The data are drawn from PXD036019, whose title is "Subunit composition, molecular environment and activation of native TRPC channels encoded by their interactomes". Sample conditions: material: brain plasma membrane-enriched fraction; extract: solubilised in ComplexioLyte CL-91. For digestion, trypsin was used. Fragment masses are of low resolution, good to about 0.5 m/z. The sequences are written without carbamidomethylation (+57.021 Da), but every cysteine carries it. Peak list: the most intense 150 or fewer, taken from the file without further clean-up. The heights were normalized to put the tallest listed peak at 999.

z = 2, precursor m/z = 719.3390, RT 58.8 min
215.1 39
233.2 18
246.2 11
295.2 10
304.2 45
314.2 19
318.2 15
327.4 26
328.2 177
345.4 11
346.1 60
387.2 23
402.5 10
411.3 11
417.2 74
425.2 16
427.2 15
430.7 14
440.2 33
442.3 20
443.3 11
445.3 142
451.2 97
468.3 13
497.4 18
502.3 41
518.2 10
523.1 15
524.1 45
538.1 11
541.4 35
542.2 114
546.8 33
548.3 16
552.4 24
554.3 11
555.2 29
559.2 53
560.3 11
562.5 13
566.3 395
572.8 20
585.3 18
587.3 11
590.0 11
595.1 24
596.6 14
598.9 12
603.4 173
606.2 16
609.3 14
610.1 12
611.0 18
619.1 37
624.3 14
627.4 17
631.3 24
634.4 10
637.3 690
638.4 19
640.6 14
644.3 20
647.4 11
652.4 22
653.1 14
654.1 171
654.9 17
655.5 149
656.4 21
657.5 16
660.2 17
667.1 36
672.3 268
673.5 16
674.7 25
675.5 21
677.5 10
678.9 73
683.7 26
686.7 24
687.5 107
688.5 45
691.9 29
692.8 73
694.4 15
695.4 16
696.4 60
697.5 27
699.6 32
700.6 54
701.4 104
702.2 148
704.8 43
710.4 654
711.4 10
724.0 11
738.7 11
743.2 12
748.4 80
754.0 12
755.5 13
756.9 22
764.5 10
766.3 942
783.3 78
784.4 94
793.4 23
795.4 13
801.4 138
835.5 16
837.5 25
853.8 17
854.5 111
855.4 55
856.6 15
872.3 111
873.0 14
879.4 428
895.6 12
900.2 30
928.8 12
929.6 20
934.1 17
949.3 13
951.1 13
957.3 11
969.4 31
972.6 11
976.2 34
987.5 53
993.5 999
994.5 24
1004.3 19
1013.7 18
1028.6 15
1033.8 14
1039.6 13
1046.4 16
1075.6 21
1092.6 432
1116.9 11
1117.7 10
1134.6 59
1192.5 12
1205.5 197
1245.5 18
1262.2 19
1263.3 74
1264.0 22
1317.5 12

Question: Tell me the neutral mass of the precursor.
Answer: 1436.663 Da; that is (m/z − 1.00728) times 2.

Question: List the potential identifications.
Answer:
#1 MTIVNLEADM[Oxidation]ER 0.99

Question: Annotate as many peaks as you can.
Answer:
  304.2 y2 +ER
  451.2 y3 +M[Oxidation]
  566.3 y4 +D
  637.3 y5 +A
  766.3 y6 +E
  879.4 y7 +L
  440.2 y7++
  993.5 y8 +N
  1092.6 y9 +V
  546.8 y9++
  1205.5 y10 +I
  603.4 y10++
  654.1 y11++ +T
  346.1 b3 +MTI
  445.3 b4 +V
  559.2 b5 +N
  672.3 b6 +L
  801.4 b7 +E
  872.3 b8 +A
  987.5 b9 +D
  1134.6 b10 +M[Oxidation]
  748.4 y6-H2O
  1075.6 y9-NH3
  215.1 b2-H2O
  328.2 b3-H2O
  541.4 b5-H2O
  542.2 b5-NH3
  655.5 b6-NH3
  784.4 b7-NH3
  854.5 b8-H2O
  969.4 b9-H2O
  417.2 a4
  710.4 precursor-H2O++
  560.3 b5 M+1
  638.4 y5 M+1
  656.4 b6-NH3 M+1
  673.5 b6 M+1
  994.5 y8 M+1

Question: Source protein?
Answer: Kinesin-like protein KIF21B (Kif21b, Q9QXL1, Mus musculus), residues 932 to 943 (other genes whose proteins hold it: 1).

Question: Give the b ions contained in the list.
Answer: b3, b4, b5, b6, b7, b8, b9 and b10.

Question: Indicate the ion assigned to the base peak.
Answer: At m/z 993.5 the ion is y8, which denotes the last 8 residues (NLEADMER), charge 1+.